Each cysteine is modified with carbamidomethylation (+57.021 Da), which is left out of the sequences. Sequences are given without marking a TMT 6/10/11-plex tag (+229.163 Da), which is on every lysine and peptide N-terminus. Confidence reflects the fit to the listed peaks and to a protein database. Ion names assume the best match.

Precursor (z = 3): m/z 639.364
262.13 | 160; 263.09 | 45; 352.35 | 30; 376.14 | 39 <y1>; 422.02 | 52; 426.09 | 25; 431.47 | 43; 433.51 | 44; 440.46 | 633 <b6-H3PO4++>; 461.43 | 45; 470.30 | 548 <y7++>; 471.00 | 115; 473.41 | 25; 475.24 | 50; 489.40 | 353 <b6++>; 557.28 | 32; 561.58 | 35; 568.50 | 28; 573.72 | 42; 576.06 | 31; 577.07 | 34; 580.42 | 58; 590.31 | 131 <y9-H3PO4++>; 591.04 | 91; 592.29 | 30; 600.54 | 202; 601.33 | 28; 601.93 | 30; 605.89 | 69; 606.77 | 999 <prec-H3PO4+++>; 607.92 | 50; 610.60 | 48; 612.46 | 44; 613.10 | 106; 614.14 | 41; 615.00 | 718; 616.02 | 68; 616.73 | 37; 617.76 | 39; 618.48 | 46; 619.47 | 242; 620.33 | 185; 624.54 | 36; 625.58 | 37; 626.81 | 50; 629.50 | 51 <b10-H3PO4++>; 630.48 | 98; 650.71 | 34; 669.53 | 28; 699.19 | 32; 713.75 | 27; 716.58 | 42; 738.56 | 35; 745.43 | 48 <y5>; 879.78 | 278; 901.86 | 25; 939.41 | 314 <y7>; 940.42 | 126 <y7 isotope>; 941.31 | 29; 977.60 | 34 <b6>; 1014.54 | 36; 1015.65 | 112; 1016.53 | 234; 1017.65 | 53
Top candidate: IVTPRT(ph)PPPSQGK, 50%; IVT(ph)PRTPPPSQGK, 45%
From protein: Myelin basic protein (Mbp, P04370) | Position in protein: 224-236 | Organism: Mus musculus | Precursor neutral mass: 1915.070 Da

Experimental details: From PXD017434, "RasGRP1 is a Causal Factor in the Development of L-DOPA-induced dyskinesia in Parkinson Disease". Source organism: Mus musculus. Experimental condition: material: striatum; treatment: L-DOPA; extract: phosphopeptide enrichment (Fe-NTA). enzyme=trypsin. Data were collected with CID fragmentation on Orbitrap Fusion. MS2 resolution: low (0.5 m/z tolerance).